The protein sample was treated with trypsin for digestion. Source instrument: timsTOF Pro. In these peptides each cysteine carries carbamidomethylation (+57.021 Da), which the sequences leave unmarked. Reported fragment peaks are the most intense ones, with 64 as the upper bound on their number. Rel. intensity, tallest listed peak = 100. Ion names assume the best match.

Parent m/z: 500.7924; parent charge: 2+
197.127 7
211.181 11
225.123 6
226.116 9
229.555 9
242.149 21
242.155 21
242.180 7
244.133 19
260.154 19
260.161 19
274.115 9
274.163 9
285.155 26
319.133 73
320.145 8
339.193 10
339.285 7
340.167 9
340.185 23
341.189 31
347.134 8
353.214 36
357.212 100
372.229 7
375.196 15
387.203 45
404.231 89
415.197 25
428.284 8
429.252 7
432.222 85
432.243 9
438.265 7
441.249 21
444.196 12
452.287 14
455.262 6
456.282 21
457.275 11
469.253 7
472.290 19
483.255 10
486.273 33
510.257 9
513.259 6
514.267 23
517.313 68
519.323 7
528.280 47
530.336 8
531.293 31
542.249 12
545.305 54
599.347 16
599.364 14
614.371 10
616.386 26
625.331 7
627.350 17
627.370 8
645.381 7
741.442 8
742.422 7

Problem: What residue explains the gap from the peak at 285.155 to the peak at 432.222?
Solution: Observed difference: 147.067. Matching residue: phenylalanine (F). Residue mass: 147.068.

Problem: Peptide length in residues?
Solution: 9 residues long.

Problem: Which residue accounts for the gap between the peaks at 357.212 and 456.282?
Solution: The peaks are 99.070 apart, matching valine (V) with residue mass 99.068.

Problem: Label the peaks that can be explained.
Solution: 260.161 = y2, 357.212 = y3, 456.282 = y4, 285.155 = b3, 432.222 = b4, 545.305 = b5, 741.442 = b7, 242.149 = y2-H2O, 340.185 = y3-NH3, 415.197 = b4-NH3, 528.280 = b5-NH3, 627.350 = b6-NH3, 404.231 = a4, 517.313 = a5

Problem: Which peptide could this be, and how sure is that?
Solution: LGNFLVPQL
ID confidence: 0.99

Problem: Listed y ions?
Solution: y2, y3 and y4.

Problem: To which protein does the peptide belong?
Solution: Uncharacterized protein SPAC823.17 (SPAC823.17, P0CU22), residues 40 to 48.

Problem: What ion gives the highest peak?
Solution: Assignment for m/z 357.212: y3, i.e. the last 3 residues (PQL), charge 1+.